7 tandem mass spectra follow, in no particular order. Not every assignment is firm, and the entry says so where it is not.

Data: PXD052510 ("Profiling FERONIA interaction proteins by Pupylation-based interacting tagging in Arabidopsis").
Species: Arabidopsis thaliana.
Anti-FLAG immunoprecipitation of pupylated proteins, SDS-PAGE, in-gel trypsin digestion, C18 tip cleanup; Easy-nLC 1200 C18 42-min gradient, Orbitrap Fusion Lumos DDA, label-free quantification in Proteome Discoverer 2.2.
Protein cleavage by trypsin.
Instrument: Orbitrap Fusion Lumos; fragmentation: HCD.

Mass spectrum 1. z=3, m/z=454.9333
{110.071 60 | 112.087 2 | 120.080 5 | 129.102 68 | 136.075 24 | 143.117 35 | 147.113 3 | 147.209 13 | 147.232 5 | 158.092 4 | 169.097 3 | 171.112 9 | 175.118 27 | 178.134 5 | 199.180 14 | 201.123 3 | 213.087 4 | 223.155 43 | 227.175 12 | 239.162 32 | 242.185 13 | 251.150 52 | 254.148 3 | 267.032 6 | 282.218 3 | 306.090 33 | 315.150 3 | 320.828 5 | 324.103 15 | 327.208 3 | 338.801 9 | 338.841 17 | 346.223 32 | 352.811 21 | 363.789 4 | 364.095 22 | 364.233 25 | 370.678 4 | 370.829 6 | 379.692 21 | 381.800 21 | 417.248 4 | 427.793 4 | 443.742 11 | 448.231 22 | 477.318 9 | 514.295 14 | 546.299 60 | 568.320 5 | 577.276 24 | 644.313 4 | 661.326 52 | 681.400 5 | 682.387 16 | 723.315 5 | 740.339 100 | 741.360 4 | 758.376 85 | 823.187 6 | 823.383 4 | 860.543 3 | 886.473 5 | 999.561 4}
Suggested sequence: HLILKPN(+0.98)GSNLR
Match confidence: 0.99
Modifications: deamidation on N7
Elemental formula: C60H103N19O17
Theoretical neutral mass: 1361.7779 Da
Order not fixed by the main ion series: H1-L2, G8-L11
Fragment matches:
{110.071 60 <immonium H> | 112.087 2 <immonium R-NH3> | 120.080 5 <unassigned> | 129.102 68 <unassigned> | 136.075 24 <unassigned> | 143.117 35 <unassigned> | 147.113 3 <unassigned> | 147.209 13 <unassigned> | 147.232 5 <unassigned> | 158.092 4 <y1-NH3> | 169.097 3 <unassigned> | 171.112 9 <unassigned> | 175.118 27 <y1> | 178.134 5 <unassigned> | 199.180 14 <int. LI-CO> | 201.123 3 <unassigned> | 213.087 4 <int. PN(+0.98)> | 223.155 43 <a2> | 227.175 12 <int. LI> | 239.162 32 <b4^2+> | 242.185 13 <int. LK> | 251.150 52 <b2> | 254.148 3 <unassigned> | 267.032 6 <unassigned> | 282.218 3 <unassigned> | 306.090 33 <unassigned> | 315.150 3 <unassigned> | 320.828 5 <unassigned> | 324.103 15 <unassigned> | 327.208 3 <unassigned> | 338.801 9 <unassigned> | 338.841 17 <unassigned> | 346.223 32 <b3-H2O> | 352.811 21 <unassigned> | 363.789 4 <unassigned> | 364.095 22 <unassigned> | 364.233 25 <b3> | 370.678 4 <unassigned> | 370.829 6 <unassigned> | 379.692 21 <y7^2+> | 381.800 21 <unassigned> | 417.248 4 <unassigned> | 427.793 4 <unassigned> | 443.742 11 <y8^2+> | 448.231 22 <unassigned> | 477.318 9 <b4> | 514.295 14 <unassigned> | 546.299 60 <y5> | 568.320 5 <unassigned> | 577.276 24 <unassigned> | 644.313 4 <unassigned> | 661.326 52 <y6> | 681.400 5 <unassigned> | 682.387 16 <unassigned> | 723.315 5 <unassigned> | 740.339 100 <unassigned> | 741.360 4 <unassigned> | 758.376 85 <y7> | 823.187 6 <unassigned> | 823.383 4 <unassigned> | 860.543 3 <unassigned> | 886.473 5 <y8> | 999.561 4 <y9>}

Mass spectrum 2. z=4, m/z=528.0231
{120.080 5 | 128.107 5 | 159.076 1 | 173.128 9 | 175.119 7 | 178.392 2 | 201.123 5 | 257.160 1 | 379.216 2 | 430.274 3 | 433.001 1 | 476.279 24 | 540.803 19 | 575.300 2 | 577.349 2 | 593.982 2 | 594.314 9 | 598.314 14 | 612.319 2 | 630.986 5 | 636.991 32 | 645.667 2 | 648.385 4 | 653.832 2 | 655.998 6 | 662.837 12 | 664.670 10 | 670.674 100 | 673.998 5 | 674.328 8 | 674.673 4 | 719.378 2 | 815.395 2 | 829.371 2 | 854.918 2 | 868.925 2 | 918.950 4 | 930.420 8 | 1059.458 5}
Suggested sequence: VTE(+57.02)RELEDEFRAFGVVR
Match confidence: 0.35
Other candidates: VTERE(+57.02)LEDEFRAFGVVR 0.35; (+57.02)-VTERELEDEFRAFGVVR 0.05; anything else 0.25
Fragment matches for the leading candidate:
{120.080 5 <immonium F> | 128.107 5 <unassigned> | 159.076 1 <unassigned> | 173.128 9 <a2> | 175.119 7 <y1> | 178.392 2 <unassigned> | 201.123 5 <b2> | 257.160 1 <y2-NH3> | 379.216 2 <unassigned> | 430.274 3 <y4> | 433.001 1 <unassigned> | 476.279 24 <y8^2+> | 540.803 19 <y9^2+> | 575.300 2 <unassigned> | 577.349 2 <y5> | 593.982 2 <unassigned> | 594.314 9 <unassigned> | 598.314 14 <y10^2+> | 612.319 2 <unassigned> | 630.986 5 <unassigned> | 636.991 32 <y15^3+> | 645.667 2 <b16^3+> | 648.385 4 <y6> | 653.832 2 <y11-H2O^2+> | 655.998 6 <unassigned> | 662.837 12 <y11^2+> | 664.670 10 <unassigned> | 670.674 100 <y16^3+> | 673.998 5 <unassigned> | 674.328 8 <unassigned> | 674.673 4 <unassigned> | 719.378 2 <y12^2+> | 815.395 2 <unassigned> | 829.371 2 <unassigned> | 854.918 2 <unassigned> | 868.925 2 <b14^2+> | 918.950 4 <unassigned> | 930.420 8 <unassigned> | 1059.458 5 <unassigned>}

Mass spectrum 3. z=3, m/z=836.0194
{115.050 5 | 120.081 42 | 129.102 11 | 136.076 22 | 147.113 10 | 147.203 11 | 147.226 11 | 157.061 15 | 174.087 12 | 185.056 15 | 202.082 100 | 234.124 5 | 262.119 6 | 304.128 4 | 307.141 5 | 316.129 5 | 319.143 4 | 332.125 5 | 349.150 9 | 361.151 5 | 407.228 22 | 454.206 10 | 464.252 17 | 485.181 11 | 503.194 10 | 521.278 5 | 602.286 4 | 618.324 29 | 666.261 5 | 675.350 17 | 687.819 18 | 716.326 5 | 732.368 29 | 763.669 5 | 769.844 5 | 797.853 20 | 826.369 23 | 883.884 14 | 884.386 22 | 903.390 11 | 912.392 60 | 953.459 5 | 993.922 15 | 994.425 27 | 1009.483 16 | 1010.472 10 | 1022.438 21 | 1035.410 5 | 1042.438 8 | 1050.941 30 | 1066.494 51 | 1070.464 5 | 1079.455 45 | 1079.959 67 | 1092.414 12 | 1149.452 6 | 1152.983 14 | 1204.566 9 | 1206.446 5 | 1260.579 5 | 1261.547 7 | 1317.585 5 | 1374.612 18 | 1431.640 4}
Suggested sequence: SNFGGGYGDGYGGGH(+57.02)GGGYGGPGGPYK
Match confidence: 0.70
Other candidates: anything else 0.30
Fragment matches:
{115.050 5 <int. GG> | 120.081 42 <immonium F> | 129.102 11 <y1-H2O> | 136.076 22 <immonium Y> | 147.113 10 <y1> | 147.203 11 <unassigned> | 147.226 11 <unassigned> | 157.061 15 <unassigned> | 174.087 12 <a2> | 185.056 15 <b2-NH3> | 202.082 100 <b2> | 234.124 5 <int. NF-CO> | 262.119 6 <int. NF> | 304.128 4 <unassigned> | 307.141 5 <unassigned> | 316.129 5 <unassigned> | 319.143 4 <int. NFG> | 332.125 5 <b3-NH3> | 349.150 9 <b3> | 361.151 5 <unassigned> | 407.228 22 <y3> | 454.206 10 <unassigned> | 464.252 17 <y4> | 485.181 11 <unassigned> | 503.194 10 <b6-NH3> | 521.278 5 <y5> | 602.286 4 <unassigned> | 618.324 29 <y6> | 666.261 5 <b7-NH3> | 675.350 17 <y7> | 687.819 18 <y15^2+> | 716.326 5 <y16^2+> | 732.368 29 <y8> | 763.669 5 <unassigned> | 769.844 5 <unassigned> | 797.853 20 <y17^2+> | 826.369 23 <y18^2+> | 883.884 14 <y19^2+> | 884.386 22 <y19^2+ M+1> | 903.390 11 <y20-H2O^2+> | 912.392 60 <y20^2+> | 953.459 5 <unassigned> | 993.922 15 <y21^2+> | 994.425 27 <y21^2+ M+1> | 1009.483 16 <y11> | 1010.472 10 <unassigned> | 1022.438 21 <y22^2+> | 1035.410 5 <unassigned> | 1042.438 8 <y23-NH3^2+> | 1050.941 30 <y23^2+> | 1066.494 51 <y12> | 1070.464 5 <y24-H2O^2+> | 1079.455 45 <y24^2+> | 1079.959 67 <y24^2+ M+1> | 1092.414 12 <unassigned> | 1149.452 6 <unassigned> | 1152.983 14 <y25^2+> | 1204.566 9 <unassigned> | 1206.446 5 <unassigned> | 1260.579 5 <y13> | 1261.547 7 <unassigned> | 1317.585 5 <y14> | 1374.612 18 <y15> | 1431.640 4 <y16>}

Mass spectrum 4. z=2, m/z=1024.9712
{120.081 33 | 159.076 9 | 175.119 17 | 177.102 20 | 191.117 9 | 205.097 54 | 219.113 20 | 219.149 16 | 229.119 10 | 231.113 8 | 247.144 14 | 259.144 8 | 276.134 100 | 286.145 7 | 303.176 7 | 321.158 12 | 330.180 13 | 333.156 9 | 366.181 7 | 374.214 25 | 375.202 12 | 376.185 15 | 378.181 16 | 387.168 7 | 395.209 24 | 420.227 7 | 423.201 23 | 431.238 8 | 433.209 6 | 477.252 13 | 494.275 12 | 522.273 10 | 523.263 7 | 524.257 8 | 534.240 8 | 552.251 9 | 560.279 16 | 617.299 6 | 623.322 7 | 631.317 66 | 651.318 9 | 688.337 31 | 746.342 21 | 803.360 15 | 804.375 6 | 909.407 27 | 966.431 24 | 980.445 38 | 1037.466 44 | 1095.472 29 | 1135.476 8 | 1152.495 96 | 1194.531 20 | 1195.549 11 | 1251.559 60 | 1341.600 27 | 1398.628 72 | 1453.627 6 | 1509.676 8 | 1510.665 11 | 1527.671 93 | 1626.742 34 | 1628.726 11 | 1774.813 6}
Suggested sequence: GFAFVEFVD(+57.02)AYDAGEAQR
Match confidence: 0.35
Other candidates: GFAFVEFVDAYDAGE(+57.02)AQR 0.20; GFAFVEFVDAYD(+57.02)AGEAQR 0.15; anything else 0.30
Fragment matches for the leading candidate:
{120.081 33 <immonium F> | 159.076 9 <unassigned> | 175.119 17 <y1> | 177.102 20 <a2> | 191.117 9 <int. FA-CO> | 205.097 54 <b2> | 219.113 20 <int. FA> | 219.149 16 <int. FV-CO> | 229.119 10 <int. VE> | 231.113 8 <unassigned> | 247.144 14 <int. FV> | 259.144 8 <unassigned> | 276.134 100 <b3> | 286.145 7 <unassigned> | 303.176 7 <y2> | 321.158 12 <unassigned> | 330.180 13 <unassigned> | 333.156 9 <unassigned> | 366.181 7 <int. FAF> | 374.214 25 <y3> | 375.202 12 <unassigned> | 376.185 15 <int. FVE> | 378.181 16 <unassigned> | 387.168 7 <unassigned> | 395.209 24 <a4> | 420.227 7 <unassigned> | 423.201 23 <b4> | 431.238 8 <unassigned> | 433.209 6 <unassigned> | 477.252 13 <unassigned> | 494.275 12 <a5> | 522.273 10 <b5> | 523.263 7 <unassigned> | 524.257 8 <unassigned> | 534.240 8 <unassigned> | 552.251 9 <unassigned> | 560.279 16 <y5> | 617.299 6 <unassigned> | 623.322 7 <a6> | 631.317 66 <y6> | 651.318 9 <b6> | 688.337 31 <unassigned> | 746.342 21 <y7> | 803.360 15 <unassigned> | 804.375 6 <unassigned> | 909.407 27 <y8> | 966.431 24 <unassigned> | 980.445 38 <y9> | 1037.466 44 <unassigned> | 1095.472 29 <unassigned> | 1135.476 8 <y10-NH3> | 1152.495 96 <y10> | 1194.531 20 <unassigned> | 1195.549 11 <unassigned> | 1251.559 60 <y11> | 1341.600 27 <unassigned> | 1398.628 72 <y12> | 1453.627 6 <unassigned> | 1509.676 8 <unassigned> | 1510.665 11 <unassigned> | 1527.671 93 <y13> | 1626.742 34 <y14> | 1628.726 11 <unassigned> | 1774.813 6 <unassigned>}

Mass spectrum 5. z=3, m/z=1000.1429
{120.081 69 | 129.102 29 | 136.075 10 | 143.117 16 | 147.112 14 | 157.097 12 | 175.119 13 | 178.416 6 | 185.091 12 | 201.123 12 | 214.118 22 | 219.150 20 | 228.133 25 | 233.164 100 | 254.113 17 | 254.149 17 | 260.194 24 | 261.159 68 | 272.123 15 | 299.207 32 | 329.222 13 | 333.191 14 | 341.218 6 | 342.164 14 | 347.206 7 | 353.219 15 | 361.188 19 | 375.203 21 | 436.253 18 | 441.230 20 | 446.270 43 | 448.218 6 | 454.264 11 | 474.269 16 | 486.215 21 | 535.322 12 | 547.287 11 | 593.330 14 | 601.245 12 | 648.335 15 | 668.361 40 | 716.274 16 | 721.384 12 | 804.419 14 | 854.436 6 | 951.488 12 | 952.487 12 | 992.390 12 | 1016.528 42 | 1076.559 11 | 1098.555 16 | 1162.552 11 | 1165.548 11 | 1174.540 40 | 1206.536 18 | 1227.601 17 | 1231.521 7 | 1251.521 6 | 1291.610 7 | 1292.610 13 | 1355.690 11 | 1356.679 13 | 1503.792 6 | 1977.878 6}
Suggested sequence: IFVGGIPSSVDDDEFKEFFM(+15.99)QFGELK selected as M+1
Match confidence: 0.30
Other candidates: anything else 0.70
Fragment matches:
{120.081 69 <immonium F> | 129.102 29 <y1-H2O> | 136.075 10 <unassigned> | 143.117 16 <unassigned> | 147.112 14 <y1> | 157.097 12 <unassigned> | 175.119 13 <unassigned> | 178.416 6 <unassigned> | 185.091 12 <unassigned> | 201.123 12 <unassigned> | 214.118 22 <int. VGG> | 219.150 20 <unassigned> | 228.133 25 <int. GGI> | 233.164 100 <a2> | 254.113 17 <int. PSS-H2O> | 254.149 17 <unassigned> | 260.194 24 <y2> | 261.159 68 <b2> | 272.123 15 <int. PSS> | 299.207 32 <unassigned> | 329.222 13 <unassigned> | 333.191 14 <unassigned> | 341.218 6 <unassigned> | 342.164 14 <unassigned> | 347.206 7 <unassigned> | 353.219 15 <unassigned> | 361.188 19 <int. FVGG> | 375.203 21 <unassigned> | 436.253 18 <unassigned> | 441.230 20 <unassigned> | 446.270 43 <y4> | 448.218 6 <unassigned> | 454.264 11 <unassigned> | 474.269 16 <b5> | 486.215 21 <int. PSSVD> | 535.322 12 <unassigned> | 547.287 11 <unassigned> | 593.330 14 <y5> | 601.245 12 <int. PSSVDD> | 648.335 15 <unassigned> | 668.361 40 <unassigned> | 716.274 16 <unassigned> | 721.384 12 <y6> | 804.419 14 <y7-CH4SO> | 854.436 6 <unassigned> | 951.488 12 <y8-CH4SO> | 952.487 12 <y8-CH4SO M+1> | 992.390 12 <unassigned> | 1016.528 42 <unassigned> | 1076.559 11 <unassigned> | 1098.555 16 <y9-CH4SO> | 1162.552 11 <y9> | 1165.548 11 <unassigned> | 1174.540 40 <unassigned> | 1206.536 18 <unassigned> | 1227.601 17 <y10-CH4SO> | 1231.521 7 <unassigned> | 1251.521 6 <unassigned> | 1291.610 7 <y10> | 1292.610 13 <y10 M+1> | 1355.690 11 <y11-CH4SO> | 1356.679 13 <unassigned> | 1503.792 6 <unassigned> | 1977.878 6 <unassigned>}

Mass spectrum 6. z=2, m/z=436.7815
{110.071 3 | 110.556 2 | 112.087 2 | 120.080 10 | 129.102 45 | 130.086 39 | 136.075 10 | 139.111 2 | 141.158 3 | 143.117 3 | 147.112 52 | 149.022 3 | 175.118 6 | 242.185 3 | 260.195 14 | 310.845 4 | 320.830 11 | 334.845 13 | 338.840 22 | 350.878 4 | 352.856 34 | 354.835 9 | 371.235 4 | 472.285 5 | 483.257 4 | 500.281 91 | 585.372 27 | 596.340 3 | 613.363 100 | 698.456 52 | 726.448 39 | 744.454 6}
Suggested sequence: KENKLLK
Match confidence: 0.55
Other candidates: KSVANLLK 0.15; KLKDQIK 0.05; anything else 0.25
Fragment matches for the leading candidate:
{110.071 3 <unassigned> | 110.556 2 <unassigned> | 112.087 2 <unassigned> | 120.080 10 <unassigned> | 129.102 45 <y1-H2O> | 130.086 39 <y1-NH3> | 136.075 10 <unassigned> | 139.111 2 <unassigned> | 141.158 3 <unassigned> | 143.117 3 <unassigned> | 147.112 52 <y1> | 149.022 3 <unassigned> | 175.118 6 <unassigned> | 242.185 3 <y2-H2O> | 260.195 14 <y2> | 310.845 4 <unassigned> | 320.830 11 <unassigned> | 334.845 13 <unassigned> | 338.840 22 <unassigned> | 350.878 4 <unassigned> | 352.856 34 <unassigned> | 354.835 9 <unassigned> | 371.235 4 <unassigned> | 472.285 5 <a4> | 483.257 4 <b4-NH3> | 500.281 91 <b4> | 585.372 27 <a5> | 596.340 3 <b5-NH3> | 613.363 100 <b5> | 698.456 52 <a6> | 726.448 39 <b6> | 744.454 6 <y6>}

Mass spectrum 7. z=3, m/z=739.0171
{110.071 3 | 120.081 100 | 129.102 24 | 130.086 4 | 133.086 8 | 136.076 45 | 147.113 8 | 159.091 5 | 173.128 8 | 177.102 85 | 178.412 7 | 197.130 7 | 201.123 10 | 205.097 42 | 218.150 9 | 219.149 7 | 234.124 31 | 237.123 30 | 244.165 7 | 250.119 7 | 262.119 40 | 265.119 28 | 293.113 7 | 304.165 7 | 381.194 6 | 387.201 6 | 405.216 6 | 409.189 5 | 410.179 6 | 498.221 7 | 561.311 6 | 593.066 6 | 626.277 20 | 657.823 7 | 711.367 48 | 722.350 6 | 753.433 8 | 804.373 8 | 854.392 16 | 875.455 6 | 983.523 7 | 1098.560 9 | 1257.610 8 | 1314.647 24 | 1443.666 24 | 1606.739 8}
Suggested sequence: GFGFVTYESEDMVDH(+57.02)LLAK
Match confidence: 0.40
Other candidates: GFGFVTYESEDMVD(+57.02)HLLAK 0.30; anything else 0.30
Fragment matches for the leading candidate:
{110.071 3 <immonium H> | 120.081 100 <immonium F> | 129.102 24 <y1-H2O> | 130.086 4 <y1-NH3> | 133.086 8 <unassigned> | 136.076 45 <immonium Y> | 147.113 8 <y1> | 159.091 5 <unassigned> | 173.128 8 <unassigned> | 177.102 85 <a2> | 178.412 7 <unassigned> | 197.130 7 <unassigned> | 201.123 10 <y2-NH3> | 205.097 42 <b2> | 218.150 9 <y2> | 219.149 7 <unassigned> | 234.124 31 <a3> | 237.123 30 <int. TY-CO> | 244.165 7 <unassigned> | 250.119 7 <unassigned> | 262.119 40 <b3> | 265.119 28 <int. TY> | 293.113 7 <int. YE> | 304.165 7 <int. GFV> | 381.194 6 <a4> | 387.201 6 <unassigned> | 405.216 6 <int. GFVT> | 409.189 5 <b4> | 410.179 6 <unassigned> | 498.221 7 <unassigned> | 561.311 6 <unassigned> | 593.066 6 <unassigned> | 626.277 20 <unassigned> | 657.823 7 <y11^2+> | 711.367 48 <unassigned> | 722.350 6 <y12^2+> | 753.433 8 <y6> | 804.373 8 <unassigned> | 854.392 16 <y14^2+> | 875.455 6 <unassigned> | 983.523 7 <y8> | 1098.560 9 <y9> | 1257.610 8 <unassigned> | 1314.647 24 <y11> | 1443.666 24 <y12> | 1606.739 8 <y13>}